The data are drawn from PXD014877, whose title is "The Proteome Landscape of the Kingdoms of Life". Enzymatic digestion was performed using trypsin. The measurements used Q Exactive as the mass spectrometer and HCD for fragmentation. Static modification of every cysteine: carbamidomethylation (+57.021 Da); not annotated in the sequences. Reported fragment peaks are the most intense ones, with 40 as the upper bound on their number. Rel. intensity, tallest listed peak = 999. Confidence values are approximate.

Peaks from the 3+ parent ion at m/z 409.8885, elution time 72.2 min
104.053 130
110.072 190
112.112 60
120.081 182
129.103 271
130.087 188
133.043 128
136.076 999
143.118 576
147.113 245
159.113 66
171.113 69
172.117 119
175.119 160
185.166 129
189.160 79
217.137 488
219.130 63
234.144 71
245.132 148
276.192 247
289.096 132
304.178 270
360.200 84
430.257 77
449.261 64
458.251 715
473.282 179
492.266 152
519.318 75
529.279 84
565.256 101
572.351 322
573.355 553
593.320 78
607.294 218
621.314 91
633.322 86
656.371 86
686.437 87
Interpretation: GLCGAIHTSIAK (probable, 90%)
Chemical formula: C52H90N16O16S; Mass error: -0.4 ppm; Matched intensity: 25%; Backbone bonds with an ion: 5 of 11; Organism: Gallus gallus; Precursor neutral mass: 1226.644 Da; Order not shown by the fragments: G1-L2, G4-I6, T8-A11
Peak assignments: {"H immonium": 110.07, "y1-H2O": 129.10, "y1-NH3": 130.09, "C(cam) immonium": 133.04, "a2": 143.12, "y1": 147.11, "b2": 171.11, "y9 2+": 449.26, "y5": 519.32, "y10 2+": 529.28, "y6": 656.37}